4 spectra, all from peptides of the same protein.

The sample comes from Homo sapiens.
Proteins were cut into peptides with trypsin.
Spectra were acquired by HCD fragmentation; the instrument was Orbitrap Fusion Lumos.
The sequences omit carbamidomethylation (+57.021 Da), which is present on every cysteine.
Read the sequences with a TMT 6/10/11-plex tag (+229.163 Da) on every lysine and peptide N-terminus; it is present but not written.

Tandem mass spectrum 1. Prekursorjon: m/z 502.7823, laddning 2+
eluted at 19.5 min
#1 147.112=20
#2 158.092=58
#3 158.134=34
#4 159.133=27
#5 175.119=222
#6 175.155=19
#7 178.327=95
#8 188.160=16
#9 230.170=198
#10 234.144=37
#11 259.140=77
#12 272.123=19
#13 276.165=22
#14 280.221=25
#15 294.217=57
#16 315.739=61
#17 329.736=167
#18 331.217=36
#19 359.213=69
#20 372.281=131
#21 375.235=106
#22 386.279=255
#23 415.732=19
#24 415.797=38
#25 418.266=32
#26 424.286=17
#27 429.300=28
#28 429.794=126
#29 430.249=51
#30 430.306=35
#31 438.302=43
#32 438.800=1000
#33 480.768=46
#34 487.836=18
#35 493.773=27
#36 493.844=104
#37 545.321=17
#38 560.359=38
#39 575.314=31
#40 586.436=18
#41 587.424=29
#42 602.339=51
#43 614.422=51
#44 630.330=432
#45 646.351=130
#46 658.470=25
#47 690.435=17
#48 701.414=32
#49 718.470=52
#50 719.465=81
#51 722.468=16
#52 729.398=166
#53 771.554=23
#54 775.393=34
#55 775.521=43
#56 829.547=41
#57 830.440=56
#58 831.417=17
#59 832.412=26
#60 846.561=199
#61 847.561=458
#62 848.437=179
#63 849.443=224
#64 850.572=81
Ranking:
* EAAEVTR (confidence 95%)
Annotated peaks: 158.092 = y1-NH3, 175.119 = y1, 230.170 = tag ion, 259.140 = y2-NH3, 272.123 = internal AAE, 276.165 = y2, 331.217 = a1, 359.213 = b1, 375.235 = y3, 430.249 = b2, 493.773 = prec-H2O(2+), 575.314 = y5, 630.330 = b4, 646.351 = y6, 729.398 = b5, 830.440 = b6

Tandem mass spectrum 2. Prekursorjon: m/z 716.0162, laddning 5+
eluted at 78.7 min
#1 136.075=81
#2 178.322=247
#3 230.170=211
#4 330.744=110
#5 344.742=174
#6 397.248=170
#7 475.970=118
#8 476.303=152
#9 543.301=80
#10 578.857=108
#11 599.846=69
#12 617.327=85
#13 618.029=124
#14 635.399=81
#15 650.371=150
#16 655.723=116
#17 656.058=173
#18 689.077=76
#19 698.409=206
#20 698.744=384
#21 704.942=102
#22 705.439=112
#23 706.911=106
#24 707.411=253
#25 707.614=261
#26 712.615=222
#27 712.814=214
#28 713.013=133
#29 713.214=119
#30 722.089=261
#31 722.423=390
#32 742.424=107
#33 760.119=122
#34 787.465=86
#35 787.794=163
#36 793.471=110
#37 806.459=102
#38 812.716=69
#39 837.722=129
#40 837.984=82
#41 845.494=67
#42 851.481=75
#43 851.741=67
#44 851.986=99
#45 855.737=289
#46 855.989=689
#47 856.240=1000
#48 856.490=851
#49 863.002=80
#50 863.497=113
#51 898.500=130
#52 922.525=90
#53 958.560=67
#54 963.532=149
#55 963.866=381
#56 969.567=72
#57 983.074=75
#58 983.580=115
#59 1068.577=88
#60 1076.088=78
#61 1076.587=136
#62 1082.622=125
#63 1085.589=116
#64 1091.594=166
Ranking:
* TKPVTGNLRPEEALQALTIYEGKFGR (confidence 99%)
Annotated peaks: 136.075 = Imm-Y, 230.170 = tag ion, 344.742 = b2(2+), 397.248 = y5(2+), 475.970 = b9(3+), 476.303 = b9(3+) 13C, 543.301 = y7(2+), 578.857 = b7(2+), 599.846 = y8(2+), 618.029 = b13(3+), 635.399 = b8(2+), 650.371 = y9(2+), 655.723 = b14(3+), 656.058 = b14(3+) 13C, 698.409 = b15(3+), 698.744 = b15(3+) 13C, 704.942 = b9-NH3(2+), 705.439 = b9-NH3(2+) 13C, 706.911 = y10(2+), 712.615 = prec-NH3(5+), 712.814 = prec-NH3(5+) 13C, 713.013 = prec-NH3(5+) 13C2, 713.214 = prec-NH3(5+) 13C3, 722.089 = b16(3+), 722.423 = b16(3+) 13C, 742.424 = y11(2+), 793.471 = b18(3+), 806.459 = y12(2+), 863.002 = y13(2+), 863.497 = y13(2+) 13C, 922.525 = y6, 963.532 = y24(3+), 963.866 = y24(3+) 13C, 983.074 = b14(2+), 983.580 = b14(2+) 13C, 1068.577 = y7-NH3, 1076.088 = y17(2+), 1076.587 = y17(2+) 13C, 1082.622 = b16(2+), 1085.589 = y7

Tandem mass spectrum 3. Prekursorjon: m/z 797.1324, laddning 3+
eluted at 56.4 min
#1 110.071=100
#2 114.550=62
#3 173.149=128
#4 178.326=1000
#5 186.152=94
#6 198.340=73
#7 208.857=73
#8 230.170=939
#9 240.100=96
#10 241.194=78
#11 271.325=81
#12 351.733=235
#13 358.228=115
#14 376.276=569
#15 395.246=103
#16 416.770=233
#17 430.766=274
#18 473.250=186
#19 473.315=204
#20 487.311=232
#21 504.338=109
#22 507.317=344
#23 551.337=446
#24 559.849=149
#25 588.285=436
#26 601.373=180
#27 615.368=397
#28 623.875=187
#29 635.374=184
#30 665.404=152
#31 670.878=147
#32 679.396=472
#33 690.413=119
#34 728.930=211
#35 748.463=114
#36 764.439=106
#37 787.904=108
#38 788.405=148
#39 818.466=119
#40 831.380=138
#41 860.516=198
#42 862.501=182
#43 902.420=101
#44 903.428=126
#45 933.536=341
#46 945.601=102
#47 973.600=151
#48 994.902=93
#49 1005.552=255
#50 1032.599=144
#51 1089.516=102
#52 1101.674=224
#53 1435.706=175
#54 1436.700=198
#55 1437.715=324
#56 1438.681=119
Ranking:
* KDSAIQQQVANLQMK (confidence 99%)
Annotated peaks: 230.170 = tag ion, 351.733 = b2(2+), 376.276 = y1, 395.246 = b3(2+), 430.766 = b4(2+), 487.311 = b5(2+), 507.317 = y2, 551.337 = b6(2+), 615.368 = b7(2+), 635.374 = y3, 670.878 = b8-NH3(2+), 679.396 = b8(2+), 728.930 = b9(2+), 748.463 = y4, 764.439 = b10(2+), 860.516 = b4, 862.501 = y5, 933.536 = y6, 973.600 = b5, 1032.599 = y7, 1101.674 = b6

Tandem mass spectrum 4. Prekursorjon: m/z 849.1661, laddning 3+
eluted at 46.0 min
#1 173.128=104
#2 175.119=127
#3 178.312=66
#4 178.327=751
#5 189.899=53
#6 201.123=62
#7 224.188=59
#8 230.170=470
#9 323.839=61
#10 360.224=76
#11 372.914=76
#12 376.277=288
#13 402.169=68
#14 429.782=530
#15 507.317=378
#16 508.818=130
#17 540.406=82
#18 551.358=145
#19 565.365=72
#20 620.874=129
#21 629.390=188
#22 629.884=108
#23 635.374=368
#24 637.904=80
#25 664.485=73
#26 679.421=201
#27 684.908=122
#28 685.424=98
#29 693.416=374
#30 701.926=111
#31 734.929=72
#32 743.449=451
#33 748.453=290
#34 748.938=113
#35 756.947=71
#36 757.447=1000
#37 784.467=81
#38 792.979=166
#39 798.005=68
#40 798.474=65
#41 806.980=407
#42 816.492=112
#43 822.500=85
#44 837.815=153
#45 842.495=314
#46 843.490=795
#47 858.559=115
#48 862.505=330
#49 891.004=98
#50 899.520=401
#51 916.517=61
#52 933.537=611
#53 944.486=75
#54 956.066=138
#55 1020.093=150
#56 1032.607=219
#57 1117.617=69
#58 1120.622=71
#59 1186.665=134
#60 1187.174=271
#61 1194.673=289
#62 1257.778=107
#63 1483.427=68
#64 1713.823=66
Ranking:
* RKDSAIQQQVANLQMK (confidence 99%)
Annotated peaks: 230.170 = tag ion, 376.277 = y1, 429.782 = b3(2+), 507.317 = y2, 508.818 = b5(2+), 565.365 = b6(2+), 620.874 = b7-NH3(2+), 629.390 = b7(2+), 635.374 = y3, 684.908 = b8-NH3(2+), 693.416 = b8(2+), 748.453 = y4, 748.938 = b9-NH3(2+), 757.447 = b9(2+), 798.474 = b10-NH3(2+), 806.980 = b10(2+), 842.495 = b11(2+), 843.490 = prec-NH3(3+), 858.559 = b3, 862.505 = y5, 891.004 = b12-NH3(2+), 899.520 = b12(2+), 916.517 = y6-NH3, 933.537 = y6, 956.066 = b13(2+), 1020.093 = b14(2+), 1032.607 = y7, 1257.778 = b7

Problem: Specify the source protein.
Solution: Cytoplasmic dynein 1 heavy chain 1 (DYNC1H1, Q14204).